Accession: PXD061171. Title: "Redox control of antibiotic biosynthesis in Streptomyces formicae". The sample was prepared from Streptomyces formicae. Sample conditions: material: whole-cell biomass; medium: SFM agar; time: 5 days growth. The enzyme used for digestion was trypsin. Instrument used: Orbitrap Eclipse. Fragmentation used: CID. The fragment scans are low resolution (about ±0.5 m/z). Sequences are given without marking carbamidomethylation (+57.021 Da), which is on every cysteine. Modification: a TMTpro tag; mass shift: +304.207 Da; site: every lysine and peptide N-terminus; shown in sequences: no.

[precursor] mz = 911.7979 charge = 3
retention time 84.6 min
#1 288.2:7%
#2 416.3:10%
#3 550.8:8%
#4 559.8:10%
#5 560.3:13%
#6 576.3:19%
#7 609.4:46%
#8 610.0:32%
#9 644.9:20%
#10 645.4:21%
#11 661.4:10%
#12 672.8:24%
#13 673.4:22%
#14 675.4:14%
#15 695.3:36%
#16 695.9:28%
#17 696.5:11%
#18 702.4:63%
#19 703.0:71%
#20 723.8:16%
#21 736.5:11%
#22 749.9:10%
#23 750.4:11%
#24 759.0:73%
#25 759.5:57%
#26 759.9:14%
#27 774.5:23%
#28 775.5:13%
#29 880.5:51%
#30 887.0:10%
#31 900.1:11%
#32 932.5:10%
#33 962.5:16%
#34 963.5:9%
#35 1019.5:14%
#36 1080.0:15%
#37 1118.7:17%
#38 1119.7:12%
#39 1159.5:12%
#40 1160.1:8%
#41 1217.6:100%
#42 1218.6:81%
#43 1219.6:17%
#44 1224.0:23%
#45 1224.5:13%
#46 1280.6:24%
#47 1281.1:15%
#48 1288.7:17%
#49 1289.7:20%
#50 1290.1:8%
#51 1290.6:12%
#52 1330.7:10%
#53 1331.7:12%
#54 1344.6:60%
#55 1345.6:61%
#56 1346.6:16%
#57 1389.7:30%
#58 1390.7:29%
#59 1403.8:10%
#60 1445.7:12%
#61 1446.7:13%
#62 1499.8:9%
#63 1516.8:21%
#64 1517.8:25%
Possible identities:
- VWAIGTGEVATPEDAQEVCGAIR | 0.99
Molecular formula: C112[13C]7H190N30[15N]2O39S
Monoisotopic mass: 2732.3764 Da
From protein: Triosephosphate isomerase (tpiA, A0A291Q5X7)
Protein's organism: Streptomyces formicae
Specificity: one end was not made by the enzyme
Labelled peaks:
#1 288.2:7% [y2]
#2 416.3:10% [y4]
#3 550.8:8% [?]
#4 559.8:10% [y10^2+ or b8^2+]
#5 560.3:13% [?]
#6 576.3:19% [y5]
#7 609.4:46% [b9^2+]
#8 610.0:32% [?]
#9 644.9:20% [?]
#10 645.4:21% [?]
#11 661.4:10% [b3]
#12 672.8:24% [y12^2+]
#13 673.4:22% [?]
#14 675.4:14% [y6]
#15 695.3:36% [b11^2+]
#16 695.9:28% [?]
#17 696.5:11% [?]
#18 702.4:63% [?]
#19 703.0:71% [?]
#20 723.8:16% [y13^2+]
#21 736.5:11% [?]
#22 749.9:10% [y14-H2O^2+]
#23 750.4:11% [?]
#24 759.0:73% [y14^2+]
#25 759.5:57% [?]
#26 759.9:14% [?]
#27 774.5:23% [b4]
#28 775.5:13% [b4 iso1]
#29 880.5:51% [?]
#30 887.0:10% [?]
#31 900.1:11% [?]
#32 932.5:10% [y8]
#33 962.5:16% [?]
#34 963.5:9% [?]
#35 1019.5:14% [?]
#36 1080.0:15% [?]
#37 1118.7:17% [b8]
#38 1119.7:12% [b8 iso1]
#39 1159.5:12% [b19^2+]
#40 1160.1:8% [?]
#41 1217.6:100% [b9]
#42 1218.6:81% [b9 iso1]
#43 1219.6:17% [?]
#44 1224.0:23% [b21^2+]
#45 1224.5:13% [?]
#46 1280.6:24% [b22^2+]
#47 1281.1:15% [?]
#48 1288.7:17% [b10]
#49 1289.7:20% [?]
#50 1290.1:8% [?]
#51 1290.6:12% [?]
#52 1330.7:10% [?]
#53 1331.7:12% [?]
#54 1344.6:60% [y12]
#55 1345.6:61% [y12 iso1]
#56 1346.6:16% [?]
#57 1389.7:30% [b11]
#58 1390.7:29% [b11 iso1]
#59 1403.8:10% [?]
#60 1445.7:12% [y13]
#61 1446.7:13% [y13 iso1]
#62 1499.8:9% [?]
#63 1516.8:21% [y14]
#64 1517.8:25% [y14 iso1]